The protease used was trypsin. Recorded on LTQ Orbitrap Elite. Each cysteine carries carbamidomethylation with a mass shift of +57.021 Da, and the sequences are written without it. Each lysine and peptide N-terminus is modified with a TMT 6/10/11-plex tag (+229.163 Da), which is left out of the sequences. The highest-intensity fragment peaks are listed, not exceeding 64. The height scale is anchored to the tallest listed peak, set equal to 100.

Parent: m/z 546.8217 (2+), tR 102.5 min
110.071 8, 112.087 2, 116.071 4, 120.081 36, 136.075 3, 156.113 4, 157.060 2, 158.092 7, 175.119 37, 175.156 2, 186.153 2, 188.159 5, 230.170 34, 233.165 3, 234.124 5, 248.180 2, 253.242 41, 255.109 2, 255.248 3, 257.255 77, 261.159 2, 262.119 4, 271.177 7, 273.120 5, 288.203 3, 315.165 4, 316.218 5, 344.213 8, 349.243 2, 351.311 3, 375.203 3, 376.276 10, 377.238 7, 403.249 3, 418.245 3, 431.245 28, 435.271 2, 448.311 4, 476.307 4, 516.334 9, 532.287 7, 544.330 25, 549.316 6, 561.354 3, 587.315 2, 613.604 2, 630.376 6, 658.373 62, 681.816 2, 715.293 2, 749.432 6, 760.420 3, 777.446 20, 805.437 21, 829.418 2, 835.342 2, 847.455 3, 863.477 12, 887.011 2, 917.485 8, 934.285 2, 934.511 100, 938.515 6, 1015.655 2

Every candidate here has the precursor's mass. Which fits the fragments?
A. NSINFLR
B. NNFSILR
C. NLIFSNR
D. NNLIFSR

Option A.

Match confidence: confident, 99%
Matched peaks: y1 = 175.12, y2 = 288.20, y3 = 435.27, y4 = 549.32, y6 = 749.43, b1 = 344.21, b2 = 431.25, b3 = 544.33, b4 = 658.37, b5 = 805.44, y1-NH3 = 158.09, y2-NH3 = 271.18, y3-NH3 = 418.25, y4-NH3 = 532.29, a1 = 316.22, a2 = 403.25, a3 = 516.33, a4 = 630.38, a5 = 777.45, int(SIN) = 315.17, int(INF) = 375.20, immonium R-NH3 = 112.09, immonium F = 120.08, intact tag = 230.17